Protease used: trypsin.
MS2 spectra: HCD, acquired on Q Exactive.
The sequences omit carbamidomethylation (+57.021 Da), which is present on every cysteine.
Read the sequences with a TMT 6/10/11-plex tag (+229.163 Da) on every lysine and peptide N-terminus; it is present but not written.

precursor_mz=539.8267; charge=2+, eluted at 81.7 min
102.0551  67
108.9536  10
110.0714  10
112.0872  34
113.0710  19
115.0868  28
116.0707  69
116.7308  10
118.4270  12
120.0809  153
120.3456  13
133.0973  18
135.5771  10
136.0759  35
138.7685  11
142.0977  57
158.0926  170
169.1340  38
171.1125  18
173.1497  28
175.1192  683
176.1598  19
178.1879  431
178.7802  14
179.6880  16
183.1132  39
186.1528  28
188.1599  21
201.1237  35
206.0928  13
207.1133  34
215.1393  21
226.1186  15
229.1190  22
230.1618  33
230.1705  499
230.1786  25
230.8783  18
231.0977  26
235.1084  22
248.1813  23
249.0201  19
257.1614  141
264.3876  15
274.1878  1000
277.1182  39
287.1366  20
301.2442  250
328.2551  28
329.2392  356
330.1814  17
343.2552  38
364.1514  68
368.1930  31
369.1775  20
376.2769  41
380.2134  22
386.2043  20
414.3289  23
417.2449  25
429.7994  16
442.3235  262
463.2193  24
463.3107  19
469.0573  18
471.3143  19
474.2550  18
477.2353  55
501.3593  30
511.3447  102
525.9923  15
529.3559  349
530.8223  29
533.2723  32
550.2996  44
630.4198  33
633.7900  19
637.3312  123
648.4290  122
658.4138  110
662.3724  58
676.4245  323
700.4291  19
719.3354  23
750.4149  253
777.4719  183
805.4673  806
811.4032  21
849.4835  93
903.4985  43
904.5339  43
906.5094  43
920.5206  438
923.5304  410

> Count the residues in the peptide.
The peptide has 7 residues.

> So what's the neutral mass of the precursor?
Taking the proton mass 1.00728 off the m/z and then multiplying by 2 gives 1077.639 Da.

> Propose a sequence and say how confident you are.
{"VISFEVR": 0.99}

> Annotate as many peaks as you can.
175.12: y1, 274.19: y2, 550.30: y4, 637.33: y5, 750.41: y6, 329.24: b1, 442.32: b2, 529.36: b3, 676.42: b4, 805.47: b5, 904.53: b6, 158.09: y1-NH3, 257.16: y2-NH3, 386.20: y3-NH3, 533.27: y4-NH3, 511.34: b3-H2O, 658.41: b4-H2O, 301.24: a1, 414.33: a2, 501.36: a3, 648.43: a4, 777.47: a5, 530.82: p-H2O++, 183.11: int. IS-H2O, 201.12: int. IS, 207.11: int. SF-CO, 229.12: int. EV, 235.11: int. SF, 277.12: int. FE, 364.15: int. SFE, 463.22: int. SFEV, 477.24: int. ISFE, 102.06: imm E, 112.09: imm R-NH3, 120.08: imm F, 230.17: intact tag

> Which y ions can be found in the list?
y1, y2, y4, y5 and y6.

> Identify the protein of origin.
tRNA (adenine(58)-N(1))-methyltransferase, mitochondrial (TRMT61B, Q9BVS5), residues 274 to 280.